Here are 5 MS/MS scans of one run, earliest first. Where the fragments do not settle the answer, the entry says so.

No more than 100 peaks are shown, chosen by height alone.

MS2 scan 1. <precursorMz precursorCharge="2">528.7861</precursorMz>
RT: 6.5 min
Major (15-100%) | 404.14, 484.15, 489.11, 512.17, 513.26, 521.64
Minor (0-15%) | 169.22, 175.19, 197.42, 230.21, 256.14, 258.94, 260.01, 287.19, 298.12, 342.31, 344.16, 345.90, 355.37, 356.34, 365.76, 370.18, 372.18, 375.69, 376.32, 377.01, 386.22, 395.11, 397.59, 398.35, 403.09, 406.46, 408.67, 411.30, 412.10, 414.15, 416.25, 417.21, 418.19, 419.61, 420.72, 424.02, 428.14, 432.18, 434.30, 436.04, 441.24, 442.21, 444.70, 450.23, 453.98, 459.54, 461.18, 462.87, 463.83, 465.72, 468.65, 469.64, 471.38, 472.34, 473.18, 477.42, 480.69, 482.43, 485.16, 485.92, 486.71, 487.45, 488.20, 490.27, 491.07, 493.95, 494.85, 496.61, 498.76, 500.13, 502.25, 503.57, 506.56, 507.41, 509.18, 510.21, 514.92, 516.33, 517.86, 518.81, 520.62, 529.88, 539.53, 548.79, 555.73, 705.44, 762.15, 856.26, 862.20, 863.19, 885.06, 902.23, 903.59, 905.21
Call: not identified

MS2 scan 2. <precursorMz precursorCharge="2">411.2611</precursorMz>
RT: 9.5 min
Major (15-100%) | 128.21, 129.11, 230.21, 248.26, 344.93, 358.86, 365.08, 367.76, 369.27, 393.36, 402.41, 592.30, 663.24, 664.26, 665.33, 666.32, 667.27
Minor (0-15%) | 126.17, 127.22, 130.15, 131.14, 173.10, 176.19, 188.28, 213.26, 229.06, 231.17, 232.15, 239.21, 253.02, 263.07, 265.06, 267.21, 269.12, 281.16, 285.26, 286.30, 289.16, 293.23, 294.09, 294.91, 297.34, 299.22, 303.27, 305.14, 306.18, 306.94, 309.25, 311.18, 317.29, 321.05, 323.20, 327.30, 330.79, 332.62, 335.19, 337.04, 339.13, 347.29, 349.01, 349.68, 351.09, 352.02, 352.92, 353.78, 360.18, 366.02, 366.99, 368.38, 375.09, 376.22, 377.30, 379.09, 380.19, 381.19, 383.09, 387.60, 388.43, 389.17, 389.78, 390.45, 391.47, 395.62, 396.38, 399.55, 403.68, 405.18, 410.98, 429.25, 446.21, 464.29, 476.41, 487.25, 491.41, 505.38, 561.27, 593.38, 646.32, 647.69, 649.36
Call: unknown

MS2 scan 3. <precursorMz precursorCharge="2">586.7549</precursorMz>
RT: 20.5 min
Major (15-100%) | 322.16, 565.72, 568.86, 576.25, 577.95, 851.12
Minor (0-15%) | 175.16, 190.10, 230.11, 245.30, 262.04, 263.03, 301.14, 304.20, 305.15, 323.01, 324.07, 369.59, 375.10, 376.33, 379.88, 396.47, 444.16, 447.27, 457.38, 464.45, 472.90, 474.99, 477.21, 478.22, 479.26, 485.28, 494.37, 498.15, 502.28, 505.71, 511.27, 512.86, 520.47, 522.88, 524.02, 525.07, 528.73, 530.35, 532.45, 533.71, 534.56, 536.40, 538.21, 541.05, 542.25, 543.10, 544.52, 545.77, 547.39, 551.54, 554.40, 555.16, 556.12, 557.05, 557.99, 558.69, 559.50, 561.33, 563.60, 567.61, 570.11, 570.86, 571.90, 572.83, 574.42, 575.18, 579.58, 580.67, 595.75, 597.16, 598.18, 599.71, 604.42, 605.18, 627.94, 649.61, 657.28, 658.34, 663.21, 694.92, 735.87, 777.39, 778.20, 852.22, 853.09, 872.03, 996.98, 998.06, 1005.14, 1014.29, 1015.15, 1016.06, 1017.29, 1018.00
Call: (+229.16)-AC(+57.02)DC(+57.02)DFR
Match probability: 40%
Close rivals: none of these [60%]
Identified fragments: y2 = 322.16, y4 = 597.16, b3 = 576.25, b5 = 851.12, y2-NH3 = 305.15, p-H2O^2 = 577.95, y4 isotope = 598.18, b5 isotope = 852.22

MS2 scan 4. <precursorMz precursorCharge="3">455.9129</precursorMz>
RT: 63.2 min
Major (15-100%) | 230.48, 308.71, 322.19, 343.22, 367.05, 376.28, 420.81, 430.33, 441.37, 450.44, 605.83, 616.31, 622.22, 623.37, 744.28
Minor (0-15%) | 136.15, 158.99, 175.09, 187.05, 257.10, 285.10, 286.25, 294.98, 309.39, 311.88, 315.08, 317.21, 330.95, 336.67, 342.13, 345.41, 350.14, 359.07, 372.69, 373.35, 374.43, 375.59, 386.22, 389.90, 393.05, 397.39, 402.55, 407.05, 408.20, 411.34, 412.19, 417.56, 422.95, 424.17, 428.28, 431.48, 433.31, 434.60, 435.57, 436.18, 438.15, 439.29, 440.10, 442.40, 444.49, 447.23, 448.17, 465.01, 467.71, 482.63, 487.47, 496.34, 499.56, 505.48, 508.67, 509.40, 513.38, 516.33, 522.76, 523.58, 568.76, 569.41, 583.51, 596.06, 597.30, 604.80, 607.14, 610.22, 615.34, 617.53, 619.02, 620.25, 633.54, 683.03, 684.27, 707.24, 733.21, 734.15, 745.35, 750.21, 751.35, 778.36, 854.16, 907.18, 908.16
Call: (+229.16)-TVWQYHFR
Match probability: 85%
Close rivals: none of these [15%]
Share of listed intensity explained: 29%
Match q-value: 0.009
Identified fragments: y1 = 175.09, y2 = 322.19, y4 = 622.22, y4^2 = 311.88, y5 = 750.21, y5^2 = 375.59, b2 = 430.33, b3 = 616.31, b3^2 = 308.71, b4 = 744.28, b6^2 = 522.76, immonium W = 158.99, b2 isotope = 431.48, b4 isotope = 745.35, y5 isotope = 751.35

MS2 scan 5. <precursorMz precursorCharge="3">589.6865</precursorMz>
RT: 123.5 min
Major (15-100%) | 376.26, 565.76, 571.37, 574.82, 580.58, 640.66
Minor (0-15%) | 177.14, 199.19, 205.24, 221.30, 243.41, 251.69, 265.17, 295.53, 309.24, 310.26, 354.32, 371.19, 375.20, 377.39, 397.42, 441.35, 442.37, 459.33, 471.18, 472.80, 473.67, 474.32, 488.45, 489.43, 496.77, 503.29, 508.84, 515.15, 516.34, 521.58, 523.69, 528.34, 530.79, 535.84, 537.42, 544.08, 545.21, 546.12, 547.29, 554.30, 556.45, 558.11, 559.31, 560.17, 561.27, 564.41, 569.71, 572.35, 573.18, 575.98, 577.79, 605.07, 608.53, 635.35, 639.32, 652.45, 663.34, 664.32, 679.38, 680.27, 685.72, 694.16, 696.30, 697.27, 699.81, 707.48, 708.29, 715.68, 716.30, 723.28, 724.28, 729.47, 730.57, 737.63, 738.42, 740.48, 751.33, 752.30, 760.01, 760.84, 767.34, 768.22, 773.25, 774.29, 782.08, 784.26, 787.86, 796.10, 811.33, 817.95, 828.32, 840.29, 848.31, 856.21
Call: (+229.16)-FC(+57.02)AEIK(+229.16)SPK(+229.16)
Match probability: 70%
Close rivals: none of these [30%]
Identified fragments: y1 = 376.26, y6^2 = 580.58, y6-H2O^2 = 571.37

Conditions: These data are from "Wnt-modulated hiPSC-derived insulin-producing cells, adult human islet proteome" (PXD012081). The sample analysed here came from Homo sapiens. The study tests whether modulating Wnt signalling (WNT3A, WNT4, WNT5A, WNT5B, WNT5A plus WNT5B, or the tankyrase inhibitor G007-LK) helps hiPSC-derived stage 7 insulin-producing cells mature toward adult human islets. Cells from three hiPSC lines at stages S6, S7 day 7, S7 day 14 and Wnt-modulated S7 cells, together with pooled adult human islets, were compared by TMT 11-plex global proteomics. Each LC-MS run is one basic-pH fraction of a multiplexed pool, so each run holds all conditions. Sample details: run type: fraction series; material: hiPSC-derived pancreatic endocrine cells and adult pancreatic islets (mixed in TMT pool); extract: basic pH reversed-phase peptide fraction. Protease for the digest: trypsin. Note that the data were acquired on Orbitrap Fusion with CID fragmentation. The fragment scans are low resolution (about ±0.5 m/z).